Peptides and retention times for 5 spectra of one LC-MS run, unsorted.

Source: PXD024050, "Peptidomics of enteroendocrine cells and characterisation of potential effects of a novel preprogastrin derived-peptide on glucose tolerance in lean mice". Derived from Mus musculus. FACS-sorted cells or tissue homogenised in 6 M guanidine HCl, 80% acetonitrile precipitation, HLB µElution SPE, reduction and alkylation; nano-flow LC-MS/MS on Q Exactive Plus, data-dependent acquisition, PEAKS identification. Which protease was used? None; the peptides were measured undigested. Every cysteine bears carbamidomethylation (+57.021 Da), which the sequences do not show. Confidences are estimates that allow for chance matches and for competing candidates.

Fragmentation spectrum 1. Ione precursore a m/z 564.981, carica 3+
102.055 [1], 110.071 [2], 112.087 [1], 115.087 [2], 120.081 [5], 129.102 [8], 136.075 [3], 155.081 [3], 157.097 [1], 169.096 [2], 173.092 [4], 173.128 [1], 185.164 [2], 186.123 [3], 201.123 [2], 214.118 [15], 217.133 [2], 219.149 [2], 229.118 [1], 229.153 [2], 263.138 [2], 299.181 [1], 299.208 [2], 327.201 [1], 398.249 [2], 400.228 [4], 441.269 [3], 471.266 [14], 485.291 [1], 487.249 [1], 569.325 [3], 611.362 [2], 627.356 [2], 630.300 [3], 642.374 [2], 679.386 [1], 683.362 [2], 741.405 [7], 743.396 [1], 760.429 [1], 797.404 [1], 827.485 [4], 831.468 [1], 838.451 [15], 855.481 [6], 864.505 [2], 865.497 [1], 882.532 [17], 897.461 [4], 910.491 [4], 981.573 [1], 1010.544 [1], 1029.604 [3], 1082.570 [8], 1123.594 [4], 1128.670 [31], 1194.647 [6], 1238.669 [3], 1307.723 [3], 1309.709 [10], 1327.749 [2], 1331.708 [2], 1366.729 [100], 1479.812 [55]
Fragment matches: 1366.729: y15, 1479.812: y16, 214.118: b3, 838.451: y10, 471.266: y5, 1309.709: y14, 1082.570: y12, 129.102: GV-CO internal, 741.405: y9, 855.481: b9, 120.081: F immonium, 827.485: a9, 400.228: y4, 173.092: y2, 1123.594: b13, 1238.669: y13, 186.123: a3, 155.081: y2-H2O, 627.356: y7, 611.362: b7, 299.208: a4, 398.249: LGAR internal, 112.087: R-NH3 immonium, 299.181: AAR internal, 327.201: b4, 157.097: GV internal
Peptide: GGVLGARPFPGGGVAARPG, 99%
Elution time: 40.2 minutes

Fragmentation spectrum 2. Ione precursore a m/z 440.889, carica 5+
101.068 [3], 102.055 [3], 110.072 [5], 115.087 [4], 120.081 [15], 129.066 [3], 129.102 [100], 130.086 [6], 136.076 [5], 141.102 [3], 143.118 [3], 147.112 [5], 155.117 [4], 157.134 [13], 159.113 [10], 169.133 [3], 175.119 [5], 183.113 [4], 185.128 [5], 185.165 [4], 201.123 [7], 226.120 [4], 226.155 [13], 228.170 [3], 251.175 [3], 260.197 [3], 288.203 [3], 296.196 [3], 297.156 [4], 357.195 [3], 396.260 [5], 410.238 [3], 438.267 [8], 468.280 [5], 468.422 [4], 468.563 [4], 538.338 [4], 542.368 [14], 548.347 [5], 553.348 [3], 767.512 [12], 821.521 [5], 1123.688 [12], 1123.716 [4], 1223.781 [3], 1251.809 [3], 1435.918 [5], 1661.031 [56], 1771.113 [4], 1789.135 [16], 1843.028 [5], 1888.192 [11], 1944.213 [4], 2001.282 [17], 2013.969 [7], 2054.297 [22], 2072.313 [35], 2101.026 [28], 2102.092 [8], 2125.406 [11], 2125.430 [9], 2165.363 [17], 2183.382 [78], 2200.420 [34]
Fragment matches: 129.102: y1-H2O, 1661.031: y15, 2072.313: y19, 2200.420: precursor, 2054.297: b19, 2001.282: y18, 1789.135: y16, 542.368: y5, 767.512: y7, 1888.192: y17, 130.086: y1-NH3, 1435.918: y13, 821.521: b15-NH3++, 147.112: y1, 396.260: GPKL internal, 183.113: b2-NH3, 297.156: PQA internal, 538.338: PQAIK internal, 1123.716: y10, 296.196: b3-NH3, 260.197: y2, 1251.809: y11, 357.195: PKM internal, 410.238: PQAI internal
Peptide: KALVKPQAIKPKMPKGPKLK, 99%
Elution time: 28.2 minutes

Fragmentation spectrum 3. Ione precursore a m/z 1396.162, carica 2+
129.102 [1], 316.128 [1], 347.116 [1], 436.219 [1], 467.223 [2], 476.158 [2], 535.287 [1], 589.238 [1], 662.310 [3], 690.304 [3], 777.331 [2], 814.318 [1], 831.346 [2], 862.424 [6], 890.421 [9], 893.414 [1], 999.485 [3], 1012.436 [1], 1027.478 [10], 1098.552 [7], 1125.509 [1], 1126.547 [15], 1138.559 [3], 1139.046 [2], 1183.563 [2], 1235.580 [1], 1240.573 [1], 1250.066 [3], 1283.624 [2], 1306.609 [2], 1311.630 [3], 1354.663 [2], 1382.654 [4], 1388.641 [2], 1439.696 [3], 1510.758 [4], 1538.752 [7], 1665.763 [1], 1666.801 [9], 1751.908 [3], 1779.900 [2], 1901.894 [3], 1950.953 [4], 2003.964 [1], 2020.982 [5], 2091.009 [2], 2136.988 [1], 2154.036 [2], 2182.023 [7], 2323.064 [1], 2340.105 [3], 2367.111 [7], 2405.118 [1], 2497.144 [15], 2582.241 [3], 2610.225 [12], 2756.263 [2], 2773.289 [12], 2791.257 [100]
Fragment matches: 1126.547: b9, 2497.144: b22, 2610.225: b23, 1027.478: b8, 890.421: b7, 1666.801: b15, 1098.552: a9, 1538.752: b14, 2182.023: b20, 862.424: a7, 1510.758: a14, 1950.953: b18, 1382.654: b12, 1901.894: y17, 1751.908: a16, 1311.630: b11, 2582.241: a23, 1439.696: b13, 999.485: y18-NH3++, 662.310: a5, 690.304: b5, 777.331: b6, 476.158: CWE internal, 1779.900: b16, 1183.563: b10, 2154.036: a20, 1354.663: a12, 1283.624: a11, 1665.763: y15, 1240.573: b22-NH3++, 589.238: CWEL internal, 1125.509: y9, 2003.964: b19-H2O
Peptide: MRECISIHVGQAGVQIGNACWELY, 99%
Elution time: 69.7 minutes

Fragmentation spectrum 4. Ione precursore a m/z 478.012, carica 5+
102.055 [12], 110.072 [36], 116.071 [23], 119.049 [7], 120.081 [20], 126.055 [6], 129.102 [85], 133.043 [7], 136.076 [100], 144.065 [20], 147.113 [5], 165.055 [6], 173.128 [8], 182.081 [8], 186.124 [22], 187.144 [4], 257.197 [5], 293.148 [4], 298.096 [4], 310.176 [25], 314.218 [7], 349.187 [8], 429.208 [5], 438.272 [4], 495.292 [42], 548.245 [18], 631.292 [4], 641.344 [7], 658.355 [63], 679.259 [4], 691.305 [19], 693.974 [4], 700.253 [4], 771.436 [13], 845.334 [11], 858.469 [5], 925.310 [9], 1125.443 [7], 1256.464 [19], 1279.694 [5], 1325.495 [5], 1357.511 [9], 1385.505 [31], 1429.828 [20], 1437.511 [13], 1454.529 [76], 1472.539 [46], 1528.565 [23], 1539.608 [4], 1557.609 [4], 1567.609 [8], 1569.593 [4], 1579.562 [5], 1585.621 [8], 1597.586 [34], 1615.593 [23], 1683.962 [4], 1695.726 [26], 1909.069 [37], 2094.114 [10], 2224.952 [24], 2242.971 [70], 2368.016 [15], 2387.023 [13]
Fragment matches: 136.076: Y immonium, 2242.971: y17, 658.355: y5, 495.292: y4, 110.072: H immonium, 1597.586: b12-H2O, 1695.726: y13, 310.176: y2, 2224.952: y17-H2O, 1615.593: b12, 1528.565: b11, 116.071: a1, 186.124: GK internal, 120.081: F immonium, 144.065: b1, 691.305: b5, 548.245: ERFD internal, 771.436: y6, 102.055: E immonium, 182.081: y1, 349.187: YGK internal, 314.218: GKK internal, 133.043: C(cam) immonium, 1125.443: b8, 858.469: y7, 429.208: b3, 257.197: KK internal, 438.272: y3, 631.292: y10++, 293.148: y2-NH3, 298.096: CH internal
Peptide: [+42.0106]-TERFDCHHCNESLYGKKY, 99%
Elution time: 32.2 minutes

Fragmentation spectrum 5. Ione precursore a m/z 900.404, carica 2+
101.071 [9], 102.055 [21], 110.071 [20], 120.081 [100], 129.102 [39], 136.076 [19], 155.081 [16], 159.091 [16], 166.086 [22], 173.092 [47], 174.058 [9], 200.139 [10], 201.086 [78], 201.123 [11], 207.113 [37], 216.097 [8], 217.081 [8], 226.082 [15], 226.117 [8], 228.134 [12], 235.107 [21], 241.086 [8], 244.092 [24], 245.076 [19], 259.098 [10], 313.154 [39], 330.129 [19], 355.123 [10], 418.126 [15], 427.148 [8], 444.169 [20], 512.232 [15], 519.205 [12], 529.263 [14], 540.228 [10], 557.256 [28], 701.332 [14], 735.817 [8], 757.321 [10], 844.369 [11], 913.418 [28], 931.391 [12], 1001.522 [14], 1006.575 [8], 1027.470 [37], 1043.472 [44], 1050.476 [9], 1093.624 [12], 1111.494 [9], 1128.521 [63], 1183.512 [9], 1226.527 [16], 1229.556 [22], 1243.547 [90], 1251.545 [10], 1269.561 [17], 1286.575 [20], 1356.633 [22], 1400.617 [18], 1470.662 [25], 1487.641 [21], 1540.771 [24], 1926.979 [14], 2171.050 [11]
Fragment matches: 120.081: F immonium, 1243.547: y10, 201.086: b2, 1128.521: y9, 173.092: a2, 1043.472: b9, 313.154: y2, 207.113: SF-CO internal, 1027.470: y8, 557.256: b5, 1470.662: y12, 244.092: EN internal, 1356.633: y11, 1229.556: b10, 166.086: y1, 235.107: SF internal, 1487.641: b13, 102.055: E immonium, 1286.575: b11, 444.169: b4, 330.129: b3, 1400.617: b12, 159.091: W immonium, 1226.527: y10-NH3, 226.082: EN-H2O internal, 529.263: a5, 228.134: NL internal, 200.139: NL-CO internal, 540.228: b5-NH3, 1111.494: y9-NH3, 735.817: b13-NH3++, 216.097: TN internal, 427.148: b4-NH3, 217.081: DT internal
Peptide: AEENLDTNRWGNSFF, 99%
Elution time: 57.2 minutes